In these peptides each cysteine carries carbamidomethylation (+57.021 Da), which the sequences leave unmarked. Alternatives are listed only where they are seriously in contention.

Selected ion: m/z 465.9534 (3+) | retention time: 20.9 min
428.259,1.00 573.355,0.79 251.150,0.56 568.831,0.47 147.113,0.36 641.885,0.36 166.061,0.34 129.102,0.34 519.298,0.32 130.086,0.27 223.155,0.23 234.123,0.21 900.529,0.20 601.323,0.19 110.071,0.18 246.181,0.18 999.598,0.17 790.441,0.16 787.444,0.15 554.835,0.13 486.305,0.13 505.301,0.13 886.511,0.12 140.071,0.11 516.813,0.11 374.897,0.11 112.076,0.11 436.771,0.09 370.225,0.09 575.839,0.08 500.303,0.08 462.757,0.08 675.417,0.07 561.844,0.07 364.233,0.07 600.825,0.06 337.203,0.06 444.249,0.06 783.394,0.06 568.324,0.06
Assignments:
147.113,y1
246.181,y2
516.813,y8++
573.355,y9++
641.885,y10++
428.259,y10+++
251.150,b2
364.233,b3
519.298,b8++
575.839,b9++
129.102,y1-H2O
130.086,y1-NH3
505.301,y4-NH3
223.155,a2
110.071,imm H
Peptide call: IHIERKPYIVK
Confidence: 99%
Monoisotopic mass: 1394.8398 Da | Precursor error: -1.0 ppm | Intensity explained: 59% | Cleavages seen: 6 of 10 | Observed mass: 1394.838 Da | Order taken from the database: E4-Y8

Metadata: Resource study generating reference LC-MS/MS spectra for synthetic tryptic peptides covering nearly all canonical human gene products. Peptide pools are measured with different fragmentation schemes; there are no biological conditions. Sample conditions: run type: standard. Ions fragmented via HCD. Source: synthetic peptides.